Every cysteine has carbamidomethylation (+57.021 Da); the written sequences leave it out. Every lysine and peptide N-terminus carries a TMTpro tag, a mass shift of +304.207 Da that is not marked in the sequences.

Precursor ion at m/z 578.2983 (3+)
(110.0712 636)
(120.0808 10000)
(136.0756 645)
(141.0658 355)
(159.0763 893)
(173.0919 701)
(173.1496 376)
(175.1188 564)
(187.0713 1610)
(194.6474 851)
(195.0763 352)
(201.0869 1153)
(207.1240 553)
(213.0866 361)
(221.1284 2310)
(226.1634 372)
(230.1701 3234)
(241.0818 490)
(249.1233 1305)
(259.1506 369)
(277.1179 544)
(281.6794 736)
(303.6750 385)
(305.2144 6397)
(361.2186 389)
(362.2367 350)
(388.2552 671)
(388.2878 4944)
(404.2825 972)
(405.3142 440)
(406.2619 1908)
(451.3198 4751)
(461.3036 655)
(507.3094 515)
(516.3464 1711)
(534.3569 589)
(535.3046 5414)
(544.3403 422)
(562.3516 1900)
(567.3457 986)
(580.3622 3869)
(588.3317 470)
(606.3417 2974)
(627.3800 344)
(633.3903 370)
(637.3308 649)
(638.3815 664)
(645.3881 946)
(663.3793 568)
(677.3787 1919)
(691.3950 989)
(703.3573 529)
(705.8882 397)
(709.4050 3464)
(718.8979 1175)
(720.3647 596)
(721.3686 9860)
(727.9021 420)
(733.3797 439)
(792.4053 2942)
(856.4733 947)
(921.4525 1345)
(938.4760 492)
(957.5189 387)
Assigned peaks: {"y1": 175.1188, "y3": 361.2186, "y5": 637.3308, "b1": 404.2825, "b2": 567.3457, "b3": 638.3815, "immonium F": 120.0808, "immonium Y": 136.0756, "intact tag": 305.2144}
Proposed sequence: VYASNQEFESVR - tentative, 55% / other - tentative, 45%
Measured neutral mass: 1731.873 Da

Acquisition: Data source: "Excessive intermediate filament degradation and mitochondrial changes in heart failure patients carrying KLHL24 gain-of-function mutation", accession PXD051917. Species sampled: Homo sapiens. Proteolysis was carried out with trypsin. Instrument: Orbitrap Exploris 480, HCD.